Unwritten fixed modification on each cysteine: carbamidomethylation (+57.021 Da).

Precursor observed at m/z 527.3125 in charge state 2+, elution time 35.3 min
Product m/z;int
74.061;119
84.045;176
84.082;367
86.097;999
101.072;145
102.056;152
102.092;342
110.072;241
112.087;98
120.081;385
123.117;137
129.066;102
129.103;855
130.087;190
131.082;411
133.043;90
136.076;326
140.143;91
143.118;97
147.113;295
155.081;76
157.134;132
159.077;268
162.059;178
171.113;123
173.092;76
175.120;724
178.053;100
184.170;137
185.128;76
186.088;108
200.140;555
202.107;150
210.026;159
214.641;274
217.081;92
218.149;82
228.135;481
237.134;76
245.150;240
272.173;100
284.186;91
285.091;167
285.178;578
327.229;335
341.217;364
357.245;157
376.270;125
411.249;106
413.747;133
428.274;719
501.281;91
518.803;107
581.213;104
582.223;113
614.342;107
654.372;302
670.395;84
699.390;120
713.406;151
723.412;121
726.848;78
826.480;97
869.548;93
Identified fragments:
mz,ion
175.120,y1 +R
428.274,y3 +PR
614.342,y5 +AD
713.406,y6 +V
826.480,y7 +L
413.747,y7^2+
228.135,b2 +NL
341.217,b3 +L
723.412,b7
411.249,y3-17
200.140,a2
518.803,p-17^2+
86.097,immonium L/I
112.087,immonium R-17
Sequences that fit:
1) NLLVADPRR, 0.99
Mods: none
Chemical formula: C45H80N16O13
Precursor mass error: +1.3 ppm
Matched intensity: 34%
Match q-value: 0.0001
Source protein: 40S ribosomal protein S16 (Esi_0188_0002, D7FPA4)
Residues: 118-126
Species: Ectocarpus siliculosus
Measured neutral mass: 1052.610 Da
Order not shown by the fragments: N1-L2, A5-D6

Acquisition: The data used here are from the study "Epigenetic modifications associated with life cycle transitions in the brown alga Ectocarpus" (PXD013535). Sample from Ectocarpus siliculosus. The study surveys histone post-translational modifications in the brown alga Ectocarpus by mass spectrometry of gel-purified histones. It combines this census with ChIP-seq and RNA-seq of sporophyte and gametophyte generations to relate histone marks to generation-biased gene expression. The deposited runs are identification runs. Conditions of this sample: strain: Ec32; material: histones from isolated nuclei; extract: acid-extracted histones, SDS-PAGE gel band, protease digest. Enzyme: trypsin. Instrument used: Q Exactive HF-X. Fragmentation used: HCD.